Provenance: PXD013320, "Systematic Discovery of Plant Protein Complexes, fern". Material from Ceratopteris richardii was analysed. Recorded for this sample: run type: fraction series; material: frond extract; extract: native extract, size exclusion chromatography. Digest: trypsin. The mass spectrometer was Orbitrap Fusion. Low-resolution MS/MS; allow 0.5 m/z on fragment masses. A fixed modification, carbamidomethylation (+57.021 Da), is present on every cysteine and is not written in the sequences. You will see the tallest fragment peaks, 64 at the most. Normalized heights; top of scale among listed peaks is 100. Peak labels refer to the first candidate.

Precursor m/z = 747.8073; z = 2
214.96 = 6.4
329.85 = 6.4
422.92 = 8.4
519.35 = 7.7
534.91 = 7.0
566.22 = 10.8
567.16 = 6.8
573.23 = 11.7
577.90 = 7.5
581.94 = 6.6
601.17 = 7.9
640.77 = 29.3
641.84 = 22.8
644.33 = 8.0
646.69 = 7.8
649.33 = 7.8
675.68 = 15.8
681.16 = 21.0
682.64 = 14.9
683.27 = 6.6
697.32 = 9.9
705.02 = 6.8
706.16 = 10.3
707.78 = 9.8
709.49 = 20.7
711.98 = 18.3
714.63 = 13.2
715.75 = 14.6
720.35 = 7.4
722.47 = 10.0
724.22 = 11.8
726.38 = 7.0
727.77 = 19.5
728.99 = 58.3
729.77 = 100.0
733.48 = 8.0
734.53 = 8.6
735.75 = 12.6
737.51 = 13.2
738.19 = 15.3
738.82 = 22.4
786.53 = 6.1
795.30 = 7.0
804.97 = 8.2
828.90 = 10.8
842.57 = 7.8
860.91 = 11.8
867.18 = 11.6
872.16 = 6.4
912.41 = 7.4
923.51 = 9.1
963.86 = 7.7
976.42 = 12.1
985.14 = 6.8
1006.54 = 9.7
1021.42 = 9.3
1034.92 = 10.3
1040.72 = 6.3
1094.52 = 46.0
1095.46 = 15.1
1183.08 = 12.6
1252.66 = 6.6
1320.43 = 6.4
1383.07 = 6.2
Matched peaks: {"1094.52": "y(9)", "640.77": "y(11)++ +DA", "214.96": "b(2) +DV", "724.22": "b(7)-H2O", "795.30": "b(8)-H2O", "1320.43": "a(12)", "738.82": "precursor-H2O++", "1095.46": "y(9) isotope"}
Top candidate: DVDAPEDASWM[Oxidation]DK
Certainty: high
Not ruled out: none in contention
PTMs: oxidation on M11 | Elemental formula: C62H91N15O26S | Error: +1.3 ppm | Matched intensity: 17% | Source protein: CBS domain-containing protein (KP509_25G070800, A0A8T2RRG6) | Species: Ceratopteris richardii